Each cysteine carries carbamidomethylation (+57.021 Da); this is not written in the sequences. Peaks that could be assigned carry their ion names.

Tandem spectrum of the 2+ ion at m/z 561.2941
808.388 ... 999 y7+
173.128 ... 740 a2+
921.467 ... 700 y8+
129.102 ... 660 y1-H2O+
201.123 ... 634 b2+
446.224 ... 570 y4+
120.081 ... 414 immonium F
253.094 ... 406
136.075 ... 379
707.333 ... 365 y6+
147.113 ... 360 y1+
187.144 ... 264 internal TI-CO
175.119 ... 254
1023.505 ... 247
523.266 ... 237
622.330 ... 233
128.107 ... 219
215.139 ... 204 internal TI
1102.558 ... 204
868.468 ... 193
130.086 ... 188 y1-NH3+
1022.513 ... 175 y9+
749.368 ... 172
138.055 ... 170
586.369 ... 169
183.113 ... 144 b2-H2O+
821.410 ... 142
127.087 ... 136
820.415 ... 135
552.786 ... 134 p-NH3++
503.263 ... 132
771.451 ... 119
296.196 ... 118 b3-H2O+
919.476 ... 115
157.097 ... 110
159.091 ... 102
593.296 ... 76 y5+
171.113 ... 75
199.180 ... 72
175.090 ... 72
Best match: VTITNFPSDK
Confidence in the match: firm, 99%
Mods: none | Chemical formula: C50H80N12O17 | Calculated monoisotopic mass: 1120.5764 Da | Error: -2.5 ppm | Cleavages seen: 7 of 9 | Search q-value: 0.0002 | Protein's organism: Nematostella vectensis | Neutral mass: 1120.574 Da | Residues whose order the peaks leave open: P7-D9

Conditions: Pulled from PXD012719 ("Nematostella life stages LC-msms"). Sample organism: Nematostella vectensis. Enzyme used for proteolysis: trypsin. Analysis was carried out on Q Exactive. The peak lists were processed by MaxQuant, which moves fragments of known charge to their 1+ m/z.